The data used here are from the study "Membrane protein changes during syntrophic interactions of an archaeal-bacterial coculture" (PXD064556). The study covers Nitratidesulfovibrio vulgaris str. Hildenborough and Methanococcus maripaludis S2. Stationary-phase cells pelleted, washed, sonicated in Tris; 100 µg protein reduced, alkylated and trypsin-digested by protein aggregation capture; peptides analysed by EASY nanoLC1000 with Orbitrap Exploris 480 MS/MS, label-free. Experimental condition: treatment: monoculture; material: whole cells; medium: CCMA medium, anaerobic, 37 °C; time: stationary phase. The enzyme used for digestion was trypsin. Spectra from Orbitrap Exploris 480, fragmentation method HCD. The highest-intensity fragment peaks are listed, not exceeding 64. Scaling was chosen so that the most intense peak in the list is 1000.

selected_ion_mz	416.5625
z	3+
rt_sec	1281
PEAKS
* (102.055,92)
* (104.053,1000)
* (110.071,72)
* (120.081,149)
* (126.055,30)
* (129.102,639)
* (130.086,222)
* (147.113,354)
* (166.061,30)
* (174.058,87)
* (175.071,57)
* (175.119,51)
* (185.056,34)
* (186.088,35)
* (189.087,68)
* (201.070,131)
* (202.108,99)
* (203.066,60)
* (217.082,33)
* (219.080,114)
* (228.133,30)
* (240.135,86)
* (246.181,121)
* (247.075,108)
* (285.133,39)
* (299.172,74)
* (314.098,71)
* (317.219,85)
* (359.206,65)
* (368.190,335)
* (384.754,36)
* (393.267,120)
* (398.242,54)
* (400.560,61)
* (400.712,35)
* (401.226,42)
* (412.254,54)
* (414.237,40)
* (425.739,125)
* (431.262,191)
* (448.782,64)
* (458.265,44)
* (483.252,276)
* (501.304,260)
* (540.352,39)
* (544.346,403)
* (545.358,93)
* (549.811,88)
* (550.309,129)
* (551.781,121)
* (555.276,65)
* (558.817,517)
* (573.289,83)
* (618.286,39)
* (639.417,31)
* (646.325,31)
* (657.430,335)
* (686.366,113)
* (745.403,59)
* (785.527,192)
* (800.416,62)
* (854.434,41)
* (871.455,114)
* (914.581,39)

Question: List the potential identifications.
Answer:
1) MDSEKILNAVK, 0.99

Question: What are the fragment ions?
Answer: 147.113 y1+, 246.181 y2+, 317.219 y3+, 431.262 y4+, 544.346 y5+, 657.430 y6+, 785.527 y7+, 393.267 y7++, 501.304 y9++, 558.817 y10++, 247.075 b2+, 129.102 y1-H2O+, 130.086 y1-NH3+, 414.237 y4-NH3+, 384.754 y7-NH3++, 448.782 y8-H2O++, 549.811 y10-H2O++, 550.309 y10-NH3++, 219.080 a2+, 175.071 int. DS-CO, 185.056 int. DS-H2O, 186.088 int. NA, 189.087 int. SE-CO, 203.066 int. DS, 217.082 int. SE, 228.133 int. LN, 299.172 int. LNA, 398.242 int. LNAV, 412.254 int. ILNA, 458.265 int. SEKI, 102.055 imm E, 104.053 imm M

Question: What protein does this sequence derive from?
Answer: Large ribosomal subunit protein uL1 (rpl1, Q6M0L0, Methanococcus maripaludis), residues 1 to 11.

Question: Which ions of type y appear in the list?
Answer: y1, y2, y3, y4, y5, y6, y7, y9 and y10.